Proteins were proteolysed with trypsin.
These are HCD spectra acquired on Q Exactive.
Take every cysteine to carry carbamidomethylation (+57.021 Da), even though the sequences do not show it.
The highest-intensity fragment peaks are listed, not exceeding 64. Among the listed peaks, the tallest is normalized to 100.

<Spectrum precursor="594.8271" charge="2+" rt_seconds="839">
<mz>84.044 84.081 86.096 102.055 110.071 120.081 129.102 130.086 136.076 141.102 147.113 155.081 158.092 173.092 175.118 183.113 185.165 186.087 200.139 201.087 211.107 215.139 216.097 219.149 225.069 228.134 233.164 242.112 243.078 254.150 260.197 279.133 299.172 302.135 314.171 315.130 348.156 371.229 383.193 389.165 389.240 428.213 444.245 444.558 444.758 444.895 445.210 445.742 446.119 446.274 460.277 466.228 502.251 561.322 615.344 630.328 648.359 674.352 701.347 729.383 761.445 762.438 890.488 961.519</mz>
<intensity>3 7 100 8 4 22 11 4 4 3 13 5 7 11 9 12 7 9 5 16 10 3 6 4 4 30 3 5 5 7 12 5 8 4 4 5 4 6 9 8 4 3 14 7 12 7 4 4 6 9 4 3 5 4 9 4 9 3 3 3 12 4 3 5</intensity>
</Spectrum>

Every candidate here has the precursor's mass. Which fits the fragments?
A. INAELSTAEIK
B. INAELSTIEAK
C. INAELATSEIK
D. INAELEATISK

Option A.

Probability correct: 99%
Marked peaks: E-H2O immonium = 84.044, K-NH3 immonium = 84.081, L/I immonium = 86.096, E immonium = 102.055, y(1)-H2O = 129.102, y(1)-NH3 = 130.086, y(1) = 147.113, int TA-H2O = 155.081, int NA-CO = 158.092, int TA = 173.092, int NA = 186.087, a(2) = 200.139, int AE = 201.087, b(2)-NH3 = 211.107, b(2) = 228.134, y(2) = 260.197, b(3) = 299.172, int TAE = 302.135, int AEL = 314.171, int NAE = 315.130, y(3)-H2O = 371.229, int STAE = 389.165, y(3) = 389.240, b(4) = 428.213, y(8)++ = 445.742, y(4) = 460.277, y(5) = 561.322, y(6) = 648.359, b(7) = 729.383, y(7) = 761.445, y(8) = 890.488, y(9) = 961.519